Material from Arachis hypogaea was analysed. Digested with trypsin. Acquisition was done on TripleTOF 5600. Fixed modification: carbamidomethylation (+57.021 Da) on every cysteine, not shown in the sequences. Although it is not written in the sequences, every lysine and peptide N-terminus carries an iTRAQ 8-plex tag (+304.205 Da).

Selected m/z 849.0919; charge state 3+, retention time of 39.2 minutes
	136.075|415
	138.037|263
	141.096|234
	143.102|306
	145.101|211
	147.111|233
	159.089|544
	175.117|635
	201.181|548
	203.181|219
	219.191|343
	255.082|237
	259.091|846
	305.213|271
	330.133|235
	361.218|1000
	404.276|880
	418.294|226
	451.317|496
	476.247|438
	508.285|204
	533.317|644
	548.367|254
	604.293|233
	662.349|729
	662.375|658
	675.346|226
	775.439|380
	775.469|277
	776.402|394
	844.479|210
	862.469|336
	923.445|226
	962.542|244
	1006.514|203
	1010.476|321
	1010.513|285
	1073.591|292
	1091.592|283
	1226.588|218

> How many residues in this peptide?
The peptide is 20 residues long.

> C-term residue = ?
Arginine, written R.

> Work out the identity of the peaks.
y1 +R = 175.12, y3 +SV = 361.22, y4 +N[Deamidated] = 476.25, y5 +Q = 604.29, y6 +A = 675.35, y7 +T = 776.40, y8 +F = 923.45, y9 +S = 1010.48, y11 +SE = 1226.59, b1 +V = 404.28, b2 +E = 533.32, b3 +E = 662.38, b4 +I = 775.44, b5 +S = 862.47, b7 +QT = 1091.59, b5-H2O = 844.48, b7-H2O = 1073.59, EE internal = 259.09, cleaved tag = 305.21

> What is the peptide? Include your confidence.
VEEISQTIDSESFTAQN[Deamidated]SVR, very high

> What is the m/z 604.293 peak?
The annotation at m/z 604.293 is y5, which stands for the last 5 residues (QNSVR), charge 1+.

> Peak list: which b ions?
b1, b2, b3, b4, b5 and b7.